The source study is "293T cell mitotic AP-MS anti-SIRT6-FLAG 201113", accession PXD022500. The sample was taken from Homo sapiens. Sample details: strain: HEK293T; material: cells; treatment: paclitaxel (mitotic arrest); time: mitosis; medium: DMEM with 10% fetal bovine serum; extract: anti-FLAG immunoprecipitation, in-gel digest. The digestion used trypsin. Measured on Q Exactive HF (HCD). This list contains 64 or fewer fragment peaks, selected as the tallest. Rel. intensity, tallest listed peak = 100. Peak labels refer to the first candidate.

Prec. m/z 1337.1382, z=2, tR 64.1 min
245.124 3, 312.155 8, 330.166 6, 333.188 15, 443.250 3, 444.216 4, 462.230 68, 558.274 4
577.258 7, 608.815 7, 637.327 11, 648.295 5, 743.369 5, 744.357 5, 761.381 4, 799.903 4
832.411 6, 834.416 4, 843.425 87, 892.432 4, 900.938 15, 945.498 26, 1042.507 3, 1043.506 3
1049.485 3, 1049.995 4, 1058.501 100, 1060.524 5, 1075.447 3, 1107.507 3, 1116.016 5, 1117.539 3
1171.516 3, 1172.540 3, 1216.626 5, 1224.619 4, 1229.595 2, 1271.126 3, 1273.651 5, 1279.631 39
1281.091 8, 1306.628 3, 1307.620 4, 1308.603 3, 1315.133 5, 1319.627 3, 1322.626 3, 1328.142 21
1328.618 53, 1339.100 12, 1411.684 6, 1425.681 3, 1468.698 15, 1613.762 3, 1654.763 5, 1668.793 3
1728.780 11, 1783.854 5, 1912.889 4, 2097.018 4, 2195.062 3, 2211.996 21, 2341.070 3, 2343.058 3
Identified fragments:
- 245.12: y2-NH3
- 312.16: b3-H2O
- 330.17: b3
- 333.19: y3
- 443.25: b4
- 444.22: y4-H2O
- 462.23: y4
- 558.27: b5
- 577.26: y5
- 608.82: y11++
- 648.30: y6
- 743.37: y13++
- 744.36: b6
- 761.38: y7
- 799.90: y14++
- 832.41: y8
- 834.42: y15-H2O++
- 843.43: y15++
- 892.43: y16-NH3++
- 900.94: y16++
- 945.50: y9
- 1042.51: y10-H2O
- 1043.51: y10-NH3
- 1049.49: y18-H2O++
- 1050.00: y18-NH3++
- 1058.50: y18++
- 1060.52: y10
- 1075.45: b9
- 1107.51: y19-NH3++
- 1116.02: y19++
- 1172.54: y20++
- 1216.63: y11
- 1279.63: y22++
- 1328.14: precursor-H2O++
- 1328.62: precursor-NH3++
- 1468.70: y13-NH3
- 1613.76: b13
- 1728.78: b14
- 1783.85: y16-NH3
- 1912.89: b16
- 2097.02: b18
- 2341.07: b20
Peptide call: DTILDWEDSLPD(cam)RDLALADEASR
Assignment confidence: fair, 70%
Close rivals: none
Observed mass: 2672.262 Da